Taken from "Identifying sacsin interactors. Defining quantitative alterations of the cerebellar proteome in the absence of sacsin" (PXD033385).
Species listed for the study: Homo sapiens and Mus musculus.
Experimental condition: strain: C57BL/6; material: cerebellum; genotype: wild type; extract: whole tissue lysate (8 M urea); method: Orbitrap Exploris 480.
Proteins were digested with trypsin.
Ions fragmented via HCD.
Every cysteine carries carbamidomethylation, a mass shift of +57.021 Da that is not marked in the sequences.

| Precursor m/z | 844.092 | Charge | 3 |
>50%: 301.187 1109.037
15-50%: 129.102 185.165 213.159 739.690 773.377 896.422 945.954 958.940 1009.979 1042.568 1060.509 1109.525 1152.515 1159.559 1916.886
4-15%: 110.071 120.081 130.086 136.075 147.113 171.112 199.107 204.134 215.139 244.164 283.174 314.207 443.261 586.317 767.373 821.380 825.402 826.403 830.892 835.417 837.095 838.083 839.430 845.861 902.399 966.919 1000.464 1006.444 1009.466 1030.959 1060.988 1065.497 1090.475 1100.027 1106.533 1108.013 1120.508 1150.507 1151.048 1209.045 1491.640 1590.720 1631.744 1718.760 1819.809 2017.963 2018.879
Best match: VLTPTQVMNRPSSISW(+31.99)DGLDPGK [highly likely, 85%] / none of these [less likely, 15%]
Elemental formula: C109H176N30O37S
Bonds covered: 12 of 22
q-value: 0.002
From protein: Phosphatidylethanolamine-binding protein 1 (Pebp1, P70296)
Protein positions: 40-62
Protein's organism: Mus musculus
Residues whose order the peaks leave open: V1-L2, N9-I14, S15-D17, G18-D20
Annotated peaks:
- y1-H2O+, 129.102
- y1-NH3+, 130.086
- y1+, 147.113
- internal GL, 171.112
- a2+, 185.165
- internal TP, 199.107
- y2+, 204.134
- b2+, 213.159
- internal LT, 215.139
- y3-H2O+, 283.174
- y3+, 301.187
- b3+, 314.207
- y6+, 586.317
- y20+++, 739.690
- y21+++, 773.377
- y15++, 830.892
- parent-H2O+++, 838.083
- y16++, 896.422
- y8-NH3+, 902.399
- y17++, 945.954
- y9+, 1006.444
- y18++, 1009.979
- y19++, 1060.509
- y20-H2O++, 1100.027
- b20-H2O++, 1106.533
- y20++, 1109.037
- y21-NH3++, 1151.048
- y21++, 1159.559